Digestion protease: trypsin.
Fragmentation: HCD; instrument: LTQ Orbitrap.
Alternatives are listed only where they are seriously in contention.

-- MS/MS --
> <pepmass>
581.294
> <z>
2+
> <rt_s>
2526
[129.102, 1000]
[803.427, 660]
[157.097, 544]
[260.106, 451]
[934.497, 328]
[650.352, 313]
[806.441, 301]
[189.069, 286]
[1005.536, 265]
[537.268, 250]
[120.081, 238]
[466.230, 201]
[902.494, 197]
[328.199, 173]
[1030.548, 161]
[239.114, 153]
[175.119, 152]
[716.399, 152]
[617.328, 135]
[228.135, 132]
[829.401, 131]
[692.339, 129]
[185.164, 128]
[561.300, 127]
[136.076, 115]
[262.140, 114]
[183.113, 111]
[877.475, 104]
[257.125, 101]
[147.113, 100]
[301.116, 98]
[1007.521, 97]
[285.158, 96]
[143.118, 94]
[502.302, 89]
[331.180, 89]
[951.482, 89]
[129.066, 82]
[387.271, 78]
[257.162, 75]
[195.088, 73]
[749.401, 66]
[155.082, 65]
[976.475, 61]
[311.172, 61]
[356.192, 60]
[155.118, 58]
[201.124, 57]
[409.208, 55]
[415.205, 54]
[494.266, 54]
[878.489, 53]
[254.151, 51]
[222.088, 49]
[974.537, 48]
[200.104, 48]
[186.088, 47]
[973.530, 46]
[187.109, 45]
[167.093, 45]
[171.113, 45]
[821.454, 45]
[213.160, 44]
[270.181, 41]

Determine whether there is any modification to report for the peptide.
Modifications to report: none.

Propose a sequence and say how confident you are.
1. MGAVSVDDVLR - 90%

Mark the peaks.
  175.119 y1
  189.069 b2
  228.135 int(GAV)
  260.106 b3
  387.271 y3
  502.302 y4
  617.328 y5
  716.399 y6
  803.427 y7
  902.494 y8
  973.530 y9
  974.537 y9 isotope
  1030.548 y10